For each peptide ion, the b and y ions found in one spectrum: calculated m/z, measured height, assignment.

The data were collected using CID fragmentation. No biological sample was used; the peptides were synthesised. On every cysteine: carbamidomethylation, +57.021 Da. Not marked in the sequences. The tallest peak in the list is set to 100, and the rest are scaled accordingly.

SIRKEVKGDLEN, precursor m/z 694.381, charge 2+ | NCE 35
[201.123,1] <b2>
[262.103,1] <y2>
[357.219,3] <b6++>
[357.224,3] <b3>
[375.187,2] <y3>
[421.266,2] <b7++>
[449.777,1] <b8++>
[452.225,1] <y8++>
[485.319,6] <b4>
[490.214,1] <y4>
[507.291,11] <b9++>
[516.272,1] <y9++>
[547.236,5] <y5>
[563.833,22] <b10++>
[594.323,3] <y10++>
[614.362,16] <b5>
[628.354,100] <b11++>
[675.331,11] <y6>
[713.430,10] <b6>
[774.399,6] <y7>
[841.525,25] <b7>
[898.547,3] <b8>
[903.442,2] <y8>
[1013.574,16] <b9>
[1031.537,3] <y9>
[1126.658,5] <b10>
[1255.700,3] <b11>

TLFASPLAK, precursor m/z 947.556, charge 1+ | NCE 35
[331.234,3] <y3>
[362.207,2] <b3>
[428.287,100] <y4>
[433.245,2] <b4>
[515.319,24] <y5>
[520.277,6] <b5>
[586.356,19] <y6>
[617.329,5] <b6>
[730.413,9] <b7>
[733.424,31] <y7>
[801.451,17] <b8>
[846.508,2] <y8>

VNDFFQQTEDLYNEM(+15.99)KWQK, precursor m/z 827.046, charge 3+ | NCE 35
[275.171,1] <y2>
[295.176,3] <y4++>
[329.146,46] <b3>
[433.215,2] <y6++>
[461.251,8] <y3>
[476.214,23] <b4>
[490.237,6] <y7++>
[571.769,5] <y8++>
[589.346,5] <y4>
[623.282,27] <b5>
[628.311,12] <y9++>
[685.824,7] <y10++>
[736.381,8] <y5>
[750.345,24] <y11++>
[751.341,22] <b6>
[800.869,53] <y12++>
[864.898,100] <y13++>
[865.424,100] <y6>
[879.400,8] <b7>
[979.467,7] <y7>
[980.447,9] <b8>
[1102.983,15] <b17++>
[1109.490,2] <b9>
[1142.530,4] <y8>
[1167.013,4] <b18++>
[1224.517,5] <b10>
[1255.614,4] <y9>
[1337.601,3] <b11>
[1370.641,1] <y10>
[1500.664,2] <b12>
[1600.731,1] <y12>
[1614.707,1] <b13>
[1890.785,1] <b15>

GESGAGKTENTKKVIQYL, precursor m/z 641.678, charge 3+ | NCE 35
[187.071,3] <b2>
[274.103,4] <b3>
[294.143,1] <b7++>
[295.165,20] <y2>
[331.125,1] <b4>
[382.239,1] <y6++>
[402.162,3] <b5>
[409.188,1] <b9++>
[423.224,4] <y3>
[446.287,1] <y7++>
[459.183,1] <b6>
[466.209,1] <b10++>
[496.811,1] <y8++>
[516.733,1] <b11++>
[536.308,8] <y4>
[553.832,12] <y9++>
[587.278,4] <b7>
[618.353,3] <y10++>
[644.828,1] <b13++>
[668.877,6] <y11++>
[688.326,3] <b8>
[694.362,10] <b14++>
[732.925,6] <y12++>
[750.904,31] <b15++>
[761.435,23] <y13++>
[763.471,8] <y6>
[796.954,15] <y14++>
[814.934,95] <b16++>
[817.369,13] <b9>
[825.465,34] <y15++>
[868.981,100] <y16++>
[891.566,2] <y7>
[896.465,21] <b17++>
[931.412,2] <b10>
[933.502,1] <y17++>
[992.614,2] <y8>
[1032.459,2] <b11>
[1106.657,1] <y9>
[1160.554,1] <b12>
[1235.699,1] <y10>
[1288.649,1] <b13>
[1336.747,1] <y11>
[1387.718,1] <b14>
[1500.802,1] <b15>

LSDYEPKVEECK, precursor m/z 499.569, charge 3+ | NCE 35
[147.113,1] <y1>
[201.123,8] <b2>
[283.118,1] <y4++>
[307.143,3] <y2>
[316.150,2] <b3>
[332.652,1] <y5++>
[396.700,1] <y6++>
[417.206,1] <b7++>
[436.186,1] <y3>
[445.226,11] <y7++>
[466.740,1] <b8++>
[479.214,1] <b4>
[509.747,1] <y8++>
[531.261,1] <b9++>
[565.229,1] <y4>
[591.279,18] <y9++>
[595.782,1] <b10++>
[608.256,2] <b5>
[648.792,67] <y10++>
[664.297,1] <y5>
[675.798,1] <b11++>
[692.308,100] <y11++>
[705.309,1] <b6>
[792.392,1] <y6>
[833.404,1] <b7>
[889.445,1] <y7>
[932.472,1] <b8>
[1061.515,1] <b9>

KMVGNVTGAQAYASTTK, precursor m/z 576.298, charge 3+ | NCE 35
[175.108,2] <y3++>
[180.109,1] <b3++>
[208.620,1] <b4++>
[218.624,1] <y4++>
[248.160,2] <y2>
[254.142,1] <y5++>
[260.143,2] <b2>
[265.641,1] <b5++>
[315.176,2] <b6++>
[335.674,5] <y6++>
[349.208,14] <y3>
[359.211,5] <b3>
[365.699,9] <b7++>
[371.193,34] <y7++>
[394.210,2] <b8++>
[429.729,15] <b9++>
[435.222,16] <y8++>
[436.240,31] <y4>
[470.740,12] <y9++>
[493.758,62] <b10++>
[499.251,7] <y10++>
[507.277,60] <y5>
[529.277,51] <b11++>
[530.276,37] <b5>
[549.775,17] <y11++>
[599.309,10] <y12++>
[610.808,18] <b12++>
[629.344,16] <b6>
[646.327,29] <b13++>
[670.341,100] <y6>
[684.841,6] <y14++>
[689.843,17] <b14++>
[730.392,15] <b7>
[734.376,3] <y15++>
[741.378,75] <y7>
[787.413,8] <b8>
[790.891,5] <b16++>
[858.450,16] <b9>
[869.436,27] <y8>
[940.473,3] <y9>
[986.509,3] <b10>
[997.495,8] <y10>
[1057.546,3] <b11>
[1098.543,1] <y11>

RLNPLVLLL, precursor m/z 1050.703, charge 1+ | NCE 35
[384.235,8] <b3>
[457.338,1] <y4>
[481.288,1] <b4>
[570.422,1] <y5>
[594.372,9] <b5>
[667.475,5] <y6>
[693.441,19] <b6>
[781.518,2] <y7>
[806.525,37] <b7>
[894.602,1] <y8>
[919.609,100] <b8>

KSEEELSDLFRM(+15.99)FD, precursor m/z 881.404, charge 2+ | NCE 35
[281.113,3] <y2>
[345.177,5] <b3>
[402.193,1] <b7++>
[428.149,6] <y3>
[459.706,1] <b8++>
[474.219,9] <b4>
[480.218,1] <y7++>
[516.248,1] <b9++>
[523.734,1] <y8++>
[580.276,1] <y9++>
[584.250,29] <y4>
[603.262,14] <b5>
[644.798,1] <y10++>
[667.833,37] <b11++>
[716.346,28] <b6>
[731.318,34] <y5>
[741.351,40] <b12++>
[773.840,4] <y12++>
[803.378,17] <b7>
[814.885,98] <b13++>
[817.356,6] <y13++>
[844.402,100] <y6>
[918.405,90] <b8>
[959.429,30] <y7>
[1031.489,24] <b9>
[1046.461,64] <y8>
[1159.545,40] <y9>
[1178.558,29] <b10>
[1288.588,24] <y10>
[1334.659,16] <b11>
[1417.630,17] <y11>
[1481.694,1] <b12>
[1546.673,12] <y12>
[1633.705,31] <y13>

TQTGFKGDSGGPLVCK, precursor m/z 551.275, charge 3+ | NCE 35
[147.113,1] <y1>
[230.114,9] <b2>
[260.152,1] <y4++>
[307.143,2] <y2>
[308.678,4] <y5++>
[331.161,2] <b3>
[332.177,1] <b6++>
[337.189,1] <y6++>
[360.687,1] <b7++>
[365.699,1] <y7++>
[388.183,1] <b4>
[406.212,2] <y3>
[409.215,2] <y8++>
[418.201,1] <b8++>
[461.717,1] <b9++>
[466.729,1] <y9++>
[490.228,1] <b10++>
[495.240,1] <y10++>
[519.296,3] <y4>
[535.251,1] <b5>
[559.287,1] <y11++>
[567.265,1] <b12++>
[616.349,4] <y5>
[623.807,1] <b13++>
[632.821,2] <y12++>
[661.332,21] <y13++>
[663.346,1] <b6>
[673.341,2] <b14++>
[673.370,2] <y6>
[711.856,100] <y14++>
[720.367,1] <b7>
[730.392,1] <y7>
[753.356,1] <b15++>
[817.424,2] <y8>
[835.394,1] <b8>
[922.427,1] <b9>
[932.451,1] <y9>
[979.448,1] <b10>
[989.472,1] <y10>
[1036.469,1] <b11>
[1117.567,1] <y11>
[1345.675,1] <b14>

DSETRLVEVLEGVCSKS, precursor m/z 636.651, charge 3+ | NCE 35
[203.066,2] <b2>
[234.145,1] <y2>
[241.107,1] <y4++>
[295.132,1] <b5++>
[319.152,1] <y6++>
[321.177,1] <y3>
[332.109,1] <b3>
[383.674,1] <y7++>
[401.209,2] <b7++>
[433.157,1] <b4>
[440.216,1] <y8++>
[465.730,5] <b8++>
[481.208,4] <y4>
[489.750,1] <y9++>
[515.264,20] <b9++>
[554.271,3] <y10++>
[571.806,23] <b10++>
[580.276,10] <y5>
[589.258,4] <b5>
[636.328,1] <b11++>
[637.297,1] <y6>
[660.347,1] <y12++>
[664.838,10] <b12++>
[702.342,3] <b6>
[714.372,17] <b13++>
[738.398,3] <y13++>
[766.340,6] <y7>
[788.922,4] <y14++>
[794.388,13] <b14++>
[801.410,5] <b7>
[837.904,10] <b15++>
[853.443,6] <y15++>
[879.424,2] <y8>
[901.951,100] <b16++>
[930.453,6] <b8>
[978.492,1] <y9>
[1029.521,9] <b9>
[1107.535,1] <y10>
[1142.605,2] <b10>
[1271.648,1] <b11>
[1328.669,1] <b12>
[1427.738,1] <b13>
[1587.768,1] <b14>

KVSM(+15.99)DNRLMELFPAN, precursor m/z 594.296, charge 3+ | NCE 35
[204.098,1] <y2>
[228.171,1] <b2>
[231.623,1] <b4++>
[289.136,1] <b5++>
[301.151,14] <y3>
[315.203,1] <b3>
[346.158,1] <b6++>
[424.208,1] <b7++>
[448.219,2] <y4>
[462.238,1] <b4>
[545.789,1] <y9++>
[546.270,2] <b9++>
[561.303,1] <y5>
[577.265,2] <b5>
[610.792,1] <b10++>
[660.324,1] <y11++>
[667.334,7] <b11++>
[690.346,1] <y6>
[691.308,2] <b6>
[733.842,1] <y12++>
[740.868,96] <b12++>
[777.358,1] <y13++>
[789.394,5] <b13++>
[821.386,1] <y7>
[824.913,100] <b14++>
[826.892,2] <y14++>
[847.409,1] <b7>
[934.470,1] <y8>
[960.493,1] <b8>
[1090.571,1] <y9>
[1091.534,1] <b9>
[1204.614,1] <y10>
[1220.576,1] <b10>
[1319.641,1] <y11>
[1333.660,1] <b11>
[1480.729,1] <b12>

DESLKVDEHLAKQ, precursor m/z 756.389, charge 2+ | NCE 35
[245.077,5] <b2>
[275.171,7] <y2>
[332.109,7] <b3>
[346.208,8] <y3>
[363.201,1] <y6++>
[394.195,1] <b7++>
[445.193,4] <b4>
[459.293,5] <y4>
[527.246,10] <b9++>
[534.296,5] <y9++>
[573.288,3] <b5>
[583.788,21] <b10++>
[590.838,7] <y10++>
[596.352,14] <y5>
[619.307,39] <b11++>
[634.354,15] <y11++>
[672.356,16] <b6>
[683.354,100] <b12++>
[698.875,40] <y12++>
[725.394,23] <y6>
[787.383,25] <b7>
[840.421,18] <y7>
[916.426,9] <b8>
[939.489,26] <y8>
[1053.485,12] <b9>
[1067.584,12] <y9>
[1166.569,25] <b10>
[1180.668,1] <y10>
[1237.606,27] <b11>
[1267.700,1] <y11>
[1365.701,3] <b12>